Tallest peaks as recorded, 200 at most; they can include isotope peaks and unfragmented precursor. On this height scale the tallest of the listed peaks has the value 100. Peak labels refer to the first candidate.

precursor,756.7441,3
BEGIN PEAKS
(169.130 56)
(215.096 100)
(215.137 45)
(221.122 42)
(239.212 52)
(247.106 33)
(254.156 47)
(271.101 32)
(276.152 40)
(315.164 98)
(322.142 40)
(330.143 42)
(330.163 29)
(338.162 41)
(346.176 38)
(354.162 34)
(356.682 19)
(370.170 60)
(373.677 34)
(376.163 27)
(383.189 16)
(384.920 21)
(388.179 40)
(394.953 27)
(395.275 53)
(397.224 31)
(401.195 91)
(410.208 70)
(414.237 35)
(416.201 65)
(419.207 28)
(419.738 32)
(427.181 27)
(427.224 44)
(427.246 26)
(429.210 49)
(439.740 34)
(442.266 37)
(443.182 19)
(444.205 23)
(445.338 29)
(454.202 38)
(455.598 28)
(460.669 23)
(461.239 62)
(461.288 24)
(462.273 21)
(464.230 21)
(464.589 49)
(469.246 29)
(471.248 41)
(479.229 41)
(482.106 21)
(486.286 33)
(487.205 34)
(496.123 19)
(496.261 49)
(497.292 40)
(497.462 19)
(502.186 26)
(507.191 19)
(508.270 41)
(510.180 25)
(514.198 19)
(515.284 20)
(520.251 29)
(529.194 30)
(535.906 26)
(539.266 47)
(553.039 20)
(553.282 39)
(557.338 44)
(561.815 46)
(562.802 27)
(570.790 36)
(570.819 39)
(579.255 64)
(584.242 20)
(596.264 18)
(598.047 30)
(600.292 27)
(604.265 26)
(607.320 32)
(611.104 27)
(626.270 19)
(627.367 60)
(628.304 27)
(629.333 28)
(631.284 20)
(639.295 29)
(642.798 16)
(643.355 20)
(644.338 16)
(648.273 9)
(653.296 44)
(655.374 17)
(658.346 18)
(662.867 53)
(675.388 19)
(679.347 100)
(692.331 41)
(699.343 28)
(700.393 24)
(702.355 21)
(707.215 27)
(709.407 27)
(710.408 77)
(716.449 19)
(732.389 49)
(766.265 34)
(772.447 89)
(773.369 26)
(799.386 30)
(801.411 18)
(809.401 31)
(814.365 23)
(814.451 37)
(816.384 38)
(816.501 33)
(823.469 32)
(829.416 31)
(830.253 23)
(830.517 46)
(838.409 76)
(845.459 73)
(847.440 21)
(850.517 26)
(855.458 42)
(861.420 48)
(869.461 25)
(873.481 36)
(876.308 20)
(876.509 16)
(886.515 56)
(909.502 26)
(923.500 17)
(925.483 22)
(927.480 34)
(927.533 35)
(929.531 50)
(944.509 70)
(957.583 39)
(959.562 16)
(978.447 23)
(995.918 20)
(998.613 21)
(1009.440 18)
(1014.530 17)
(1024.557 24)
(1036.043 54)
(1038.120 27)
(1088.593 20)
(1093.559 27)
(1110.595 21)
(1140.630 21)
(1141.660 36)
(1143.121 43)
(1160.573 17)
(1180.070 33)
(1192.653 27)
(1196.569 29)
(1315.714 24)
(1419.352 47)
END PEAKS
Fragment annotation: 461.288 (y3), 675.388 (y5), 772.447 (y6), 873.481 (y7), 944.509 (y8), 1140.630 (y10), 570.819 (y10^2), 401.195 (b4), 927.533 (b9), 1014.530 (b10), 658.346 (y5-17), 855.458 (y7-18), 927.480 (y8-17), 561.815 (y10-18^2), 869.461 (y16-17^2), 383.189 (b4-18), 909.502 (b9-18)
Candidates:
1. VVDSLQLTASNPVATPVDWKK 90%
Theoretical neutral mass: 2267.2161 Da
Bond coverage: 9 of 20
Protein match: Peroxiredoxin-6 (Prdx6, O35244)
Location: 163-183
Taxon: Rattus norvegicus
Precursor neutral mass: 2267.210 Da

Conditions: Material from Rattus norvegicus was analysed. Sample conditions: strain: Sprague-Dawley; material: liver tissue. Enzyme used for proteolysis: trypsin. The mass spectrometer used for acquisition was impact II.